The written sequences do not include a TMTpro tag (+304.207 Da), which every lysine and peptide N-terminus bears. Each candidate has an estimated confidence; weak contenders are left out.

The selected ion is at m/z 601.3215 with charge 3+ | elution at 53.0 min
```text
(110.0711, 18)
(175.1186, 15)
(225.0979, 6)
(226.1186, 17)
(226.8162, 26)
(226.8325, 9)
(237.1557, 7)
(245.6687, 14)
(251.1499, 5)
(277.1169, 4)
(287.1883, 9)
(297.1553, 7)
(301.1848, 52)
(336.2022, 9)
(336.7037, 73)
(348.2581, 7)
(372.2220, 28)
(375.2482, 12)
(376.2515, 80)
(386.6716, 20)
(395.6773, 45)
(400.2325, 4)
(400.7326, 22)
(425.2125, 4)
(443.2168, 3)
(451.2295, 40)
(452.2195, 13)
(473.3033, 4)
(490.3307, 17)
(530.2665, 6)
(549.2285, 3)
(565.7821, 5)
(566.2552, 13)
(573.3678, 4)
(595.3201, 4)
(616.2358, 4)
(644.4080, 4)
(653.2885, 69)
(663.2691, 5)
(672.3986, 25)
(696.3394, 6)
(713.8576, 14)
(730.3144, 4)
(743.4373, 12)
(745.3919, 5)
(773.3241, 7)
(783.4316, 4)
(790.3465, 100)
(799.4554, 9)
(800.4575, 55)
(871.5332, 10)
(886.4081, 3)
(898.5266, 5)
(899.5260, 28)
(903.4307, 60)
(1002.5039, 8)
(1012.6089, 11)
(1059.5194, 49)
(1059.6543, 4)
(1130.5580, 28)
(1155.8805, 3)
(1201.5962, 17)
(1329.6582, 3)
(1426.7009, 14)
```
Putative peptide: APQAAGVIHSDFER (confident)
Chemical formula: C73[13C]7H125N21[15N]2O24 | Calculated monoisotopic mass: 1800.9443 Da | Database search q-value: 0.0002 | Species: Bdellovibrio bacteriovorus | Neutral mass: 1800.943 Da | Residues the ladder does not order: F12-E13
Interpreted peaks: 790.3465 (y6); 376.2515 (b1); 653.2885 (y5); 903.4307 (y7); 800.4575 (b6); 1059.5194 (y9); 395.6773 (y6^2); 451.2295 (y3); 1130.5580 (y10); 899.5260 (b7); 672.3986 (b4); 386.6716 (y6-18^2); 110.0711 (H immonium); 226.1186 (y3^2); 1201.5962 (y11); 175.1186 (y1); 1426.7009 (y13); 713.8576 (y13^2); 566.2552 (y4); 452.2195 (y7^2); 743.4373 (b5); 1012.6089 (b8); 871.5332 (a7); 1002.5039 (y8); 297.1553 (internal PQA); 773.3241 (y6-17); 348.2581 (a1); 530.2665 (y9^2); 225.0979 (internal HS); 251.1499 (internal IH); 565.7821 (y10^2); 573.3678 (a3); 644.4080 (a4); 277.1169 (internal FE); 783.4316 (b6-17); 595.3201 (precursor-18^3); 473.3033 (b2); 425.2125 (internal PQAAG); 886.4081 (y7-17); 443.2168 (y7-18^2); 1329.6582 (y12); 549.2285 (y4-17)

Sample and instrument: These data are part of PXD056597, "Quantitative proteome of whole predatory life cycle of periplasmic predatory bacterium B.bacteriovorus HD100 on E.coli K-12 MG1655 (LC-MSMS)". Derived from Bdellovibrio bacteriovorus HD100. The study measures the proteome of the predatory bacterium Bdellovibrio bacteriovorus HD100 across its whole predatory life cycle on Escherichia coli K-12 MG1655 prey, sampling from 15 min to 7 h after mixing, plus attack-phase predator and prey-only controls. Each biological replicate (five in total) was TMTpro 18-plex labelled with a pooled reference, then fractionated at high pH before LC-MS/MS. Sample conditions: strain: HD100 and K-12 MG1655; material: cell pellet; genotype: wild type; medium: Ca/HEPES buffer. Digestion was done with trypsin. Source instrument: Orbitrap Fusion Lumos.